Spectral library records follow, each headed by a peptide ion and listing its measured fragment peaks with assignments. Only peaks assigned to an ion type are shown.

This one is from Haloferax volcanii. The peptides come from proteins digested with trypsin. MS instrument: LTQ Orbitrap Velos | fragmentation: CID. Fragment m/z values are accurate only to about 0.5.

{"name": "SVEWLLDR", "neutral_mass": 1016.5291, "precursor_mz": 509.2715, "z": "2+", "mz_array": [187.04,290.12,316.14,403.23,407.26,416.22,500.00,516.34,597.25,615.36,702.43,703.49,710.37,728.44,831.45,832.47], "intensity_array": [20.6,19.1,14.4,40.8,13.0,23.5,46.1,31.2,9.5,16.8,52.4,6.1,4.7,8.6,100.0,9.2], "ion": ["b2","y2","b3","y3","y6-H2O++","y6++","parent-H2O++","y4","b5-H2O","b5","y5","y5 iso1","b6-H2O","b6","y6","y6 iso1"]}
Confidence: 99%

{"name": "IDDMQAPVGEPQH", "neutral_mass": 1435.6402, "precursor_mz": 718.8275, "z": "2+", "mz_array": [344.09,381.14,492.18,510.18,547.40,567.21,568.29,603.21,646.29,666.40,674.26,675.34,763.37,764.35,834.40,835.47,870.37,927.48,945.39,962.47,1038.49,1056.39,1057.43,1093.59,1208.50,1281.66], "intensity_array": [5.6,19.7,2.3,2.2,2.1,18.1,2.8,11.4,2.0,2.5,37.0,5.0,100.0,16.6,44.7,7.5,13.4,3.2,5.8,9.9,4.4,25.5,4.8,2.6,2.2,2.1], "ion": ["b3","y3","y4-H2O","y4","y10++","y5","y5 iso1","b5","a6","y6","b6","b6 iso1","y7","y7 iso1","y8","y8 iso1","b8","b9","y9-NH3","y9","b10-H2O","b10","b10 iso1","y10","y11","b12"]}
Confidence: 99%